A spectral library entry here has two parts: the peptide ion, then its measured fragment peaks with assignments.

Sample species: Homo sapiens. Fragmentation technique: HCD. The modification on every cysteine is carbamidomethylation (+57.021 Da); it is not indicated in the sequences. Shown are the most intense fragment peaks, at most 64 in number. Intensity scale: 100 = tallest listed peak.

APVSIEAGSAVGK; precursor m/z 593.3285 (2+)
918.4905: 100 <y10>
355.0703: 97
718.3737: 79 <y8>
169.0975: 53 <b2>
589.3314: 40 <y7>
1017.5603: 33 <y11>
268.1658: 33 <b3>
141.1025: 33 <a2>
831.4586: 31 <y9>
204.1347: 29 <y2>
518.2944: 28 <y6>
169.1339: 20 <int(PV-CO)>
450.2739: 19 <b5-H2O>
285.0100: 18
337.1871: 17 <b4-H2O>
355.1976: 16 <b4>
197.1288: 15 <int(PV)>
557.8089: 15 <y12^2+>
303.2034: 11 <y3>
700.3651: 11 <y8-H2O>
440.2874: 10 <a5>
299.0619: 10
597.3239: 10 <b6>
129.1026: 9 <y1-H2O>
266.1503: 9 <int(PVS-H2O)>
468.2821: 9 <b5>
728.4059: 7
789.4044: 7
461.2735: 7 <y5>
284.1612: 7 <int(PVS)>
374.2413: 6 <y4>
240.1702: 6 <a3>
422.2789: 6
239.0951: 6
147.1129: 5 <y1>
221.0846: 5
379.2338: 5
619.2983: 5
281.0511: 5
186.1238: 4 <y2-H2O>
668.3571: 4 <b7>
982.5225: 4 <b11>
900.4722: 4 <y10-H2O>
526.2892: 4 <int(PVSIE)>
250.1551: 4 <b3-H2O>
351.2025: 4
187.1078: 4 <y2-NH3>
865.4417: 4 <b10-H2O>
171.1129: 4 <int(AV)>
327.2026: 3 <a4>
268.9781: 3
201.1235: 3 <int(SI)>
917.4710: 3
515.2451: 3
130.0870: 3 <y1-NH3>
715.3657: 2
584.3246: 2 <precursor-H2O^2+>
286.0088: 2
598.3097: 2
415.0392: 2
299.1716: 2
397.2468: 2 <int(PVSI)>
282.1817: 2
309.1922: 2
Confidence: firm

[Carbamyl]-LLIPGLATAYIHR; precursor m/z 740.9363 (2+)
1098.6057: 100 <y10>
270.1816: 71 <b2>
157.0972: 70 <b1>
129.1023: 43 <a1>
175.1190: 23 <y1>
760.4119: 19 <y6>
155.0817: 19 <int(PG)>
120.0810: 16
831.4479: 15 <y7>
268.1662: 12 <int(IPG)>
147.1129: 11
110.0715: 10 <immonium H>
1001.5540: 10 <y9>
334.1558: 9
1081.5791: 9 <y10-NH3>
136.0759: 8 <immonium Y>
659.3632: 8 <y5>
339.2019: 7 <int(PGLA)>
674.3530: 7
199.1806: 6 <int(LI-CO)>
242.1866: 6 <a2>
260.1969: 5
944.5255: 5 <y8>
588.3285: 5 <y4>
227.1750: 4 <int(LI)>
233.1654: 4
311.2081: 4
383.2656: 4 <b3>
312.1812: 4 <y2>
295.1520: 4 <y2-NH3>
300.1685: 3
787.4379: 3
143.1179: 3
201.1235: 3
243.1351: 3
130.0865: 3
429.0883: 3
159.0919: 3
277.1178: 3
493.2827: 3
257.1283: 3
127.0869: 3 <int(PG-CO)>
284.1399: 3
228.1344: 3
1038.5768: 3
261.1595: 3
242.1499: 3 <int(GLA)>
240.1698: 3
229.1187: 3
481.2227: 3
341.2194: 2
306.1614: 2
166.8016: 2
158.0924: 2 <y1-NH3>
101.0712: 2
924.4911: 2
646.3546: 2
823.4367: 2
110.5394: 2
357.2491: 2
251.1506: 2 <int(IH)>
391.1916: 2
187.1439: 2
459.9815: 2
Confidence: firm

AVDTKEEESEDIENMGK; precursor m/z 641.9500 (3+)
143.1183: 100 <a2>
315.0405: 43
578.2587: 40 <y5>
806.3724: 33 <y7>
449.2177: 28 <y4>
129.1026: 26 <y1-H2O>
691.3521: 26 <y6>
171.1132: 26 <b2>
204.1353: 22 <y2>
335.1753: 16 <y3>
471.9894: 13
1022.4446: 12 <y9>
496.9891: 11
603.2612: 11
201.1235: 11
474.2222: 10 <int(DTKE)>
769.3427: 10 <y13^2+>
284.0101: 9
217.0816: 9 <int(DT)>
560.2509: 9 <y5-H2O>
1063.3961: 9
332.1097: 5 <int(SED)>
1151.4762: 5 <y10>
294.9522: 5
456.2086: 5
935.4173: 5 <y8>
286.1386: 5 <b3>
199.0725: 5 <int(DT-H2O)>
877.3721: 4 <y15^2+>
1281.5250: 4
820.3566: 4
732.3074: 4
274.0143: 4
902.3998: 4 <b8>
261.1269: 4
216.0987: 4
1045.3899: 4
789.3370: 4 <y7-NH3>
1409.5924: 3 <y12>
714.2950: 3
869.3516: 3
617.2803: 3
186.1242: 3 <y2-H2O>
189.0865: 3 <int(DT-CO)>
327.1672: 3
492.2294: 3
868.3779: 3 <y15-H2O^2+>
357.1207: 3
169.0977: 3
147.1129: 3 <y1>
499.2244: 3
130.0865: 3 <y1-NH3>
241.0830: 2
246.0928: 2 <int(NM)>
297.0315: 2
277.7917: 2
263.5265: 2
171.0770: 2
165.6599: 2
205.8071: 2
166.4749: 2
115.4792: 1
123.1382: 1
Confidence: good

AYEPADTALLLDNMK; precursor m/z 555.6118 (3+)
620.3076: 100 <y5>
207.1131: 89 <a2>
136.0759: 84 <immonium Y>
733.3922: 70 <y6>
284.1243: 59 <int(PAD)>
507.2234: 51 <y4>
235.1079: 38 <b2>
392.1967: 36 <y3>
367.1615: 29
343.1614: 27 <int(LDN)>
846.4760: 27 <y7>
199.1807: 23 <int(LL-CO)>
278.1535: 19 <y2>
230.0775: 18 <int(DN)>
147.1130: 18 <y1>
385.1715: 17 <int(PADT)>
129.1025: 17 <y1-H2O>
270.1082: 16 <int(ADT-H2O)>
141.1023: 16 <int(PA-CO)>
819.3529: 15 <b8>
456.2024: 15
120.0812: 14
169.0975: 14 <int(PA)>
478.1942: 14
438.1982: 13
227.1754: 12 <int(LL)>
130.0866: 12 <y1-NH3>
549.2339: 11
490.1968: 11 <y4-NH3>
375.1703: 10 <y3-NH3>
917.5178: 10 <y8>
496.2069: 9
730.3023: 9 <b7-H2O>
569.2946: 8 <int(PADTAL)>
293.1127: 8 <int(YE)>
801.3407: 8 <b8-H2O>
229.1177: 8 <int(LD)>
748.3101: 7 <b7>
364.1506: 7 <b3>
398.2067: 7
288.1172: 7 <int(ADT)>
541.2984: 6
551.2838: 6
173.0926: 6 <int(TA)>
716.3682: 6 <y6-NH3>
395.1561: 6
341.1457: 5
359.1581: 5 <int(ADTA)>
567.2405: 5
209.0923: 5
474.1995: 5 <int(LDNM)>
603.2848: 5 <y5-NH3>
511.2903: 5
199.0719: 5
159.0923: 5
175.1192: 5
361.1175: 5 <int(DNM)>
181.0972: 5
252.1348: 5
527.2481: 5
914.4379: 4
185.1287: 4 <int(AL)>
218.0964: 4
349.1502: 4
Confidence: firm